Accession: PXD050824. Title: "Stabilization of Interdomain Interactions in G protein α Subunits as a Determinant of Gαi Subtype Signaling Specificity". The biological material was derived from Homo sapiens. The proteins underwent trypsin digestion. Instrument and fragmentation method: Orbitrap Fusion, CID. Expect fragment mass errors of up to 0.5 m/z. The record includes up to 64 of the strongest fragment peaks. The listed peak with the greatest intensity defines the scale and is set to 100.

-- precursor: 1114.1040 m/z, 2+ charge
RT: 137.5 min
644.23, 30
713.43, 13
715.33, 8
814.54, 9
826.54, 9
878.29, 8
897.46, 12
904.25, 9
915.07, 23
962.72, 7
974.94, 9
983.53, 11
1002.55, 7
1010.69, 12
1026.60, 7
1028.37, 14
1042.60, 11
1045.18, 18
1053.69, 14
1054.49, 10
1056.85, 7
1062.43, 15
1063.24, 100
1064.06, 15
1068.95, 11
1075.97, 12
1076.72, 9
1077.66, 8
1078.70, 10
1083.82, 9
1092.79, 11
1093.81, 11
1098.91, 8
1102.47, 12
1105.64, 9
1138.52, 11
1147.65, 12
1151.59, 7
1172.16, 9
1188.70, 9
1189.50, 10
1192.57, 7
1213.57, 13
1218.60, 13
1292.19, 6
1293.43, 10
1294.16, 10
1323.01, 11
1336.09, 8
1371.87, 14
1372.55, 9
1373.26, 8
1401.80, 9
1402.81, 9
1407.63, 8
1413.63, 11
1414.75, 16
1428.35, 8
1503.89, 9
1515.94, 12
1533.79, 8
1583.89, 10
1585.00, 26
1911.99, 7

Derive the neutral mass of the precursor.
Neutral mass: 2226.193 Da; formula: (m/z − 1.00728) × 2.

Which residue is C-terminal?
Lysine (K).

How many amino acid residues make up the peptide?
A total of 16 residues.

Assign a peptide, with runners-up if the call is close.
- (+229.16)-SPDDAVFQQIALSYSK(+229.16): 0.99

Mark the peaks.
y4 at 713.43; y5 at 826.54; y6 at 897.46; y7 at 1010.69; y8 at 1138.52; y10 at 1413.63; y12 at 1583.89; b4 at 644.23; b5 at 715.33; b6 at 814.54; b11 at 1401.80; b11 M+1 at 1402.81

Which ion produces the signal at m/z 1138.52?
mz=1138.52; ion=y8; description=the last 8 residues (QIALSYSK), charge 1+

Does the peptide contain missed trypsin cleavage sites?
No.

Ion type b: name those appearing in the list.
b4, b5, b6 and b11.

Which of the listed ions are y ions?
y4, y5, y6, y7, y8, y10 and y12.